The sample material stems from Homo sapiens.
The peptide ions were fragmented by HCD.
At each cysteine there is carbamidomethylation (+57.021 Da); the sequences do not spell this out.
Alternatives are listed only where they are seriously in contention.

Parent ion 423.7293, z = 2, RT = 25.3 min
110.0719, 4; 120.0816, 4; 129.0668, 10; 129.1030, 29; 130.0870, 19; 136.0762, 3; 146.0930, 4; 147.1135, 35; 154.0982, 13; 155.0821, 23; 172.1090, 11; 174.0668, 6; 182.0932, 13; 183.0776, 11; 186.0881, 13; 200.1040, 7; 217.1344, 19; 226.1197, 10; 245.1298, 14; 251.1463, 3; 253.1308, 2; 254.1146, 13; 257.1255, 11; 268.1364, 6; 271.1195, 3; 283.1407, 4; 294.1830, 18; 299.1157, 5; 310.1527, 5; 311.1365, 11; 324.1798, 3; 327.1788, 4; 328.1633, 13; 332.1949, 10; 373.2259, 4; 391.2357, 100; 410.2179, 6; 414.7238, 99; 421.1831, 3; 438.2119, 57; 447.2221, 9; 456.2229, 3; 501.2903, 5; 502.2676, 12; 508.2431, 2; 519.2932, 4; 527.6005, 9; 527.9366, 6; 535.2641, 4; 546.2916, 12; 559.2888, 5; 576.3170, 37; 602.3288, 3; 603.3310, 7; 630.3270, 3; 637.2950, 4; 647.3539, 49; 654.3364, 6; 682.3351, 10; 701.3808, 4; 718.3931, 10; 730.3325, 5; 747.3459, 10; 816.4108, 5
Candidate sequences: {"QAAGQPFK": 0.99}
Elemental formula: C38H59N11O11
Calculated monoisotopic mass: 845.4396 Da
Precursor mass error: +5.3 ppm
Intensity explained: 79%
Backbone bonds with an ion: 7 of 7
From protein: Transducin-like enhancer protein 1 (TLE1, Q04724)
Residues: 12-19
Precursor neutral mass: 845.444 Da
Stretches of unproven order: none
Peak annotations: 147.1135: y1+ | 294.1830: y2+ | 391.2357: y3+ | 519.2932: y4+ | 576.3170: y5+ | 647.3539: y6+ | 324.1798: y6++ | 718.3931: y7+ | 200.1040: b2+ | 328.1633: b4+ | 456.2229: b5+ | 129.1030: y1-H2O+ | 130.0870: y1-NH3+ | 373.2259: y3-H2O+ | 502.2676: y4-NH3+ | 559.2888: y5-NH3+ | 630.3270: y6-NH3+ | 182.0932: b2-H2O+ | 183.0776: b2-NH3+ | 253.1308: b3-H2O+ | 254.1146: b3-NH3+ | 310.1527: b4-H2O+ | 311.1365: b4-NH3+ | 438.2119: b5-H2O+ | 535.2641: b6-H2O+ | 682.3351: b7-H2O+ | 172.1090: a2+ | 414.7238: prec-H2O++ | 129.0668: int AG | 186.0881: int GQ | 217.1344: int PF-CO | 226.1197: int QP | 245.1298: int PF | 257.1255: int AGQ | 283.1407: int GQP | 120.0816: F immonium